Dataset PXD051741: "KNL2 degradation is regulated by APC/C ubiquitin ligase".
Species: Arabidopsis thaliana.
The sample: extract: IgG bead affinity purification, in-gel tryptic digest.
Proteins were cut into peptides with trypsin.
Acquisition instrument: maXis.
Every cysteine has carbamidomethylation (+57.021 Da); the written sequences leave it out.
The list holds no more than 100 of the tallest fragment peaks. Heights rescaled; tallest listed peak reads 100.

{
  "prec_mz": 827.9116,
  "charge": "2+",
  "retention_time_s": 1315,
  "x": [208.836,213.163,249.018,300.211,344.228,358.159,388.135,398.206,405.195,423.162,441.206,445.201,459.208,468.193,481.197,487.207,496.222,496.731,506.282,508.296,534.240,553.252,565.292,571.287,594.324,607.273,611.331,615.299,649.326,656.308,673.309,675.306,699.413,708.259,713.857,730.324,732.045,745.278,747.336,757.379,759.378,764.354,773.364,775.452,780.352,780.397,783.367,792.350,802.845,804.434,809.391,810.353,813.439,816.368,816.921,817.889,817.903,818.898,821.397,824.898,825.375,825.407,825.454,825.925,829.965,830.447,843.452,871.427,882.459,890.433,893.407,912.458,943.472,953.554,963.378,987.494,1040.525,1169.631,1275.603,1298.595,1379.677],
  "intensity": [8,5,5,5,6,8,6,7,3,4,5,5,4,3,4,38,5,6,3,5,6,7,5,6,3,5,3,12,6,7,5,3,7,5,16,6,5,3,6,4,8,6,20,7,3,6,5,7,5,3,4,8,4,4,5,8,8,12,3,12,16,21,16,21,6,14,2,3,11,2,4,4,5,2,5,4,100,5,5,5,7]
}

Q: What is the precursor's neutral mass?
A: It is 1653.809 Da, since (m/z − 1.00728) × 2 gives that value.

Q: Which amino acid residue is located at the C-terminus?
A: K = lysine.

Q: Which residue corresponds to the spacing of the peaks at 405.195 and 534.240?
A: The observed gap, 129.045, agrees with the residue mass of glutamate (E), 129.043.

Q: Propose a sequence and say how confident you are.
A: VEEEKPAVPAAEEEK
Assignment confidence: 99%

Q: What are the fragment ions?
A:
y3 405.195
y4 534.240
y7 773.364
y9 943.472
y10 1040.525
y12++ 649.326
y13++ 713.857
b3 358.159
b4 487.207
b5 615.299
b8 882.459
b13 1379.677
a4 459.208
p-H2O++ 818.898
int(EEE) 388.135

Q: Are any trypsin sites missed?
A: No site was missed.